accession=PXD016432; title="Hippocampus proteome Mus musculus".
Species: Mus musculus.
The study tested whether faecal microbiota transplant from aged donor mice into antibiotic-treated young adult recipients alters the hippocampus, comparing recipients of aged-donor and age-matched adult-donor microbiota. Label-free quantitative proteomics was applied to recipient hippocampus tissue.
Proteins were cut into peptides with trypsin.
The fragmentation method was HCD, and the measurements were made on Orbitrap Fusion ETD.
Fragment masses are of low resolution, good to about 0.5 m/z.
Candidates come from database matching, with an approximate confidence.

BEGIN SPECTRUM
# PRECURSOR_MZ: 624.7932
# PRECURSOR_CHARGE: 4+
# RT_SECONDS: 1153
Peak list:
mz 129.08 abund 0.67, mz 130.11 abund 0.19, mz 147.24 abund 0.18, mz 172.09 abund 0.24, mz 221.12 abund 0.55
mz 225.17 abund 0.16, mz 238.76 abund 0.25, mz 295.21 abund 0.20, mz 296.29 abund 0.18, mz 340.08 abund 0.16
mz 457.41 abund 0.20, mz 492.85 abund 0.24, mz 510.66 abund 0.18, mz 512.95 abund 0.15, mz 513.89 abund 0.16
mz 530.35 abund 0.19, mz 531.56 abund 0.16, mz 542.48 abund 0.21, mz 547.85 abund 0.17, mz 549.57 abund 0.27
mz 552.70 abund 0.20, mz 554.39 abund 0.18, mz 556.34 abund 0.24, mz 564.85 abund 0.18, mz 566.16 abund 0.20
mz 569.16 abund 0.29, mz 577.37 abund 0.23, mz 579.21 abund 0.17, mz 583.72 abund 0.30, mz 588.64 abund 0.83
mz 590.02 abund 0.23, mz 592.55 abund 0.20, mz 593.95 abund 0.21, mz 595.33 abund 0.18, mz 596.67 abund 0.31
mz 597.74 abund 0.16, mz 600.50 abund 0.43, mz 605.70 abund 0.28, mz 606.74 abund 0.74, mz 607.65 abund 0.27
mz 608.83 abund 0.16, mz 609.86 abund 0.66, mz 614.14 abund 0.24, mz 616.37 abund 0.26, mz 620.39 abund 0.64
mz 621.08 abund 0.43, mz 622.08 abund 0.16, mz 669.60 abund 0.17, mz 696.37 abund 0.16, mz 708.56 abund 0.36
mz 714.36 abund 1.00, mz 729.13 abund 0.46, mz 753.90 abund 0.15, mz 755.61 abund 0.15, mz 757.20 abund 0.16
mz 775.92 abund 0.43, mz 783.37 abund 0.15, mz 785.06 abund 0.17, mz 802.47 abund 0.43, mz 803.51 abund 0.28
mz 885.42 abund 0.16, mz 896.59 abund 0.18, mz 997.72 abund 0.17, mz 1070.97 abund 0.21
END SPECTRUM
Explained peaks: 147.24 y(1)+ +K, 802.47 y(7)+, 729.13 y(13)++, 1070.97 y(19)++, 714.36 y(19)+++, 775.92 y(21)+++ +GK, 172.09 b(1)+ +(carb)-Q, 755.61 b(13)++, 129.08 y(1)-H2O+, 896.59 b(16)-H2O++, 620.39 precursor-H2O++++, 803.51 y(7)+ 13C
Ranked matches: {"(carb)-QGKPEEEAKPDEQGQDEGKPEK": "moderate"}